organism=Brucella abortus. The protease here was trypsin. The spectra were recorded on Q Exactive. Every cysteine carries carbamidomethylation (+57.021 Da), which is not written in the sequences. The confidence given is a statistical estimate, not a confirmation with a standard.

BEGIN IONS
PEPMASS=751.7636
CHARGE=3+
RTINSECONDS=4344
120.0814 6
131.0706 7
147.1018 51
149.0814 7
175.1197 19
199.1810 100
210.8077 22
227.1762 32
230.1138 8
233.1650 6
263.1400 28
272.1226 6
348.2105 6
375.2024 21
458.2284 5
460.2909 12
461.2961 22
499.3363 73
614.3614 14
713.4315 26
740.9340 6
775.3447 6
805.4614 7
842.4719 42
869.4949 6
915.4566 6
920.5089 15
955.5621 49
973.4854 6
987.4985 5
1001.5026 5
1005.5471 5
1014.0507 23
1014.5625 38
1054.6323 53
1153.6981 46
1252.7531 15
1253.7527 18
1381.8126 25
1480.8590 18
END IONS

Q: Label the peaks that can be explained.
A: 175.12 = y1; 499.34 = y4; 614.36 = y5; 713.43 = y6; 842.47 = y7; 955.56 = y8; 1054.63 = y9; 1153.70 = y10; 1252.75 = y11; 1381.81 = y12; 1480.86 = y13; 740.93 = y13(2+); 805.46 = y14(2+); 869.49 = y15(2+); 1014.05 = y18(2+); 227.18 = b2; 1001.50 = b9; 348.21 = y6-18(2+); 1005.55 = y18-17(2+); 199.18 = a2; 230.11 = internal TQ; 458.23 = internal TQEV; 1253.75 = y11 13C

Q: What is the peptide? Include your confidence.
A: ILSTTQEVEVVVLEVDPVKR (0.99)

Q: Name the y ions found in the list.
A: y1, y4, y5, y6, y7, y8, y9, y10, y11, y12, y13, y14, y15 and y18.

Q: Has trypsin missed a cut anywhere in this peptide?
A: 1, located after K19.